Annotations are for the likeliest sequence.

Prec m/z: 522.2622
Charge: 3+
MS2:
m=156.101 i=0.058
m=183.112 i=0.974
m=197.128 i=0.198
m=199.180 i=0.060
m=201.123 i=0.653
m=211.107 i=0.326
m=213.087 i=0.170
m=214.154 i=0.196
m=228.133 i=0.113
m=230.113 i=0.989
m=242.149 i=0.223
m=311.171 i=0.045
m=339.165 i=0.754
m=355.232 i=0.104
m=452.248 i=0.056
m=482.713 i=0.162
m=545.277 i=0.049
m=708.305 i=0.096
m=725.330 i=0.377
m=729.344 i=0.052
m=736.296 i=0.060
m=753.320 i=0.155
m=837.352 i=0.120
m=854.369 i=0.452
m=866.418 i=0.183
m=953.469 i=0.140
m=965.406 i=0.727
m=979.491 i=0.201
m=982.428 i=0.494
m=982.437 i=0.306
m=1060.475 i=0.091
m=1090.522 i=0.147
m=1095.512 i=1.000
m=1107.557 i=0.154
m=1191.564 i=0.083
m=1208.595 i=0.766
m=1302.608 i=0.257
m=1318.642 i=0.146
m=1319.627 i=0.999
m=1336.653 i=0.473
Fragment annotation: [(201.123, "a2"), (211.107, "b2-18"), (213.087, "y2-17"), (214.154, "int. QL-28"), (228.133, "int. VQ"), (230.113, "y2"), (242.149, "int. QL"), (339.165, "b3-18"), (355.232, "int. QLL"), (452.248, "b4-18"), (482.713, "y8-18^2+"), (708.305, "y6-17"), (725.330, "y6"), (837.352, "y7-17"), (854.369, "y7"), (965.406, "y8-17"), (982.437, "y8"), (1095.512, "y9"), (1191.564, "y10-17"), (1208.595, "y10"), (1318.642, "b11-17"), (1319.627, "y11-17"), (1336.653, "y11")]
Leading candidate: EVQLLQESDRHPN - firm, 99%
Mods: none | Explained intensity: 74% | Backbone bonds with an ion: 7 of 12 | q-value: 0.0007 | Observed mass: 1563.765 Da | Specificity: one end was not made by the enzyme | Order not fixed by the main ion series: E1-V2, S8-H11, P12-N13

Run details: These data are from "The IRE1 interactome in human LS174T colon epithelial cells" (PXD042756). Derived from Homo sapiens. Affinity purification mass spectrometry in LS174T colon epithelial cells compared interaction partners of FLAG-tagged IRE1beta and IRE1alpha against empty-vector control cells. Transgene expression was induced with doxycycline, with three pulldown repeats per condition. Recorded for this sample: strain: LS174T; material: colon epithelial cell line. Digested with trypsin. Run on Q Exactive. These are deconvoluted peaks, so an ion of higher charge, the precursor included, can appear at its 1+ m/z.